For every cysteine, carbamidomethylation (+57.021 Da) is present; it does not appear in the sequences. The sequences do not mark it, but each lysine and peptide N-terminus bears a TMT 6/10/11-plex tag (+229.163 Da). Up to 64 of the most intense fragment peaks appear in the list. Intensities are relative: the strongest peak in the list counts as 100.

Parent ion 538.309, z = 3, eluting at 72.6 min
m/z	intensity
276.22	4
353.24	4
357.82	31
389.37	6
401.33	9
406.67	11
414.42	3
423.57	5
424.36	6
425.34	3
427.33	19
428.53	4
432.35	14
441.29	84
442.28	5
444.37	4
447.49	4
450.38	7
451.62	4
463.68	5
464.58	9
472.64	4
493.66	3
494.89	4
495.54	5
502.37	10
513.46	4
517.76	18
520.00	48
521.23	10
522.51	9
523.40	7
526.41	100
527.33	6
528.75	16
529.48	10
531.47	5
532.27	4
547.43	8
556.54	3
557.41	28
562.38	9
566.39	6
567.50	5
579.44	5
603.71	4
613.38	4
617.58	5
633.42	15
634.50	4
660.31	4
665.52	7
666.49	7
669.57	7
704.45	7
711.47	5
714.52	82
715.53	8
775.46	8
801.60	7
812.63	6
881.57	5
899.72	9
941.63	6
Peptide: VDLPGTSPDLITR
Chance of being right: 0.99
Other candidates: none found
PTMs: only the fixed ones; Calculated mass: 1611.9035 Da; Bonds covered: 8 of 12; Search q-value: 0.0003; Protein's organism: Synechococcus elongatus; Neutral mass: 1611.905 Da
Annotated peaks: y2 (276.22), y6²⁺ (357.82), y3 (389.37), y7²⁺ (401.33), b6²⁺ (406.67), b7-H2O²⁺ (441.29), b2 (444.37), y4 (502.37), y10-H2O²⁺ (520.00), y10²⁺ (528.75), b3 (557.41), b5 (711.47), y6 (714.52), y6 M+1 (715.53), y7 (801.60), b6 (812.63), b7 (899.72)

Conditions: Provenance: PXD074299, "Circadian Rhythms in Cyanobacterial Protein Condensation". Species sampled: Synechococcus elongatus PCC 7942 = FACHB-805. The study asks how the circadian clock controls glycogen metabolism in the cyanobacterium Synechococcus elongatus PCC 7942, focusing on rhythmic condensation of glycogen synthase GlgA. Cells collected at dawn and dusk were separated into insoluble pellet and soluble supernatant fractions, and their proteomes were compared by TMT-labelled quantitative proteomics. Recorded for this sample: strain: PCC 7942; time: dawn; extract: insoluble pellet fraction. Protease for the digest: trypsin. Instrument: Orbitrap Fusion Lumos, CID. Low-resolution MS/MS; allow 0.5 m/z on fragment masses.